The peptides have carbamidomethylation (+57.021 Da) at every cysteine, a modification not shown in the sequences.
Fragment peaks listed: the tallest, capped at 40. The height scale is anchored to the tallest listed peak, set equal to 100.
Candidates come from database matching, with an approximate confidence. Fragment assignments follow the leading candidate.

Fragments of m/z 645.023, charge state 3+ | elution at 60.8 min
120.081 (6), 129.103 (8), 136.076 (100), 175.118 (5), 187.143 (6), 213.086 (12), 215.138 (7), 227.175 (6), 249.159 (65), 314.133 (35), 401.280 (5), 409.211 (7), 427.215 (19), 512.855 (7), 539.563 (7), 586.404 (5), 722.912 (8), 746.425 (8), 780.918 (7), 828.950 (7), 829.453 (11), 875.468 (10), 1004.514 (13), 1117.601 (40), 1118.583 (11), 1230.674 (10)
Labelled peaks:
- y5+, 586.40
- y6+ +C, 746.43
- y7+ +E, 875.47
- y8+ +E, 1004.51
- y9+ +L, 1117.60
- y10+ +L, 1230.67
- y12++ +TL, 722.91
- y14++ +PD, 828.95
- y1-H2O+, 129.10
- a2+, 249.16
- int. TL-CO, 187.14
- int. PD, 213.09
- int. TL, 215.14
- int. LL, 227.18
- int. PDT, 314.13
- int. LPDT, 427.22
- imm. Y, 136.08
- y14++ M+1, 829.45
Match: YLPDTLLLEECGLLRK (prob. 99%)
PTMs: only the fixed ones
Molecular formula: C87H145N21O26S
Calculated mass: 1932.0390 Da
Intensity explained: 87%
Cleavages seen: 8 of 15
Species: Homo sapiens

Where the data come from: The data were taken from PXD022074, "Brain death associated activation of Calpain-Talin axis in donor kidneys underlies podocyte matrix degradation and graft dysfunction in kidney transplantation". Source species: Homo sapiens. The protein sample was treated with trypsin for digestion. Instrument used: Q Exactive HF.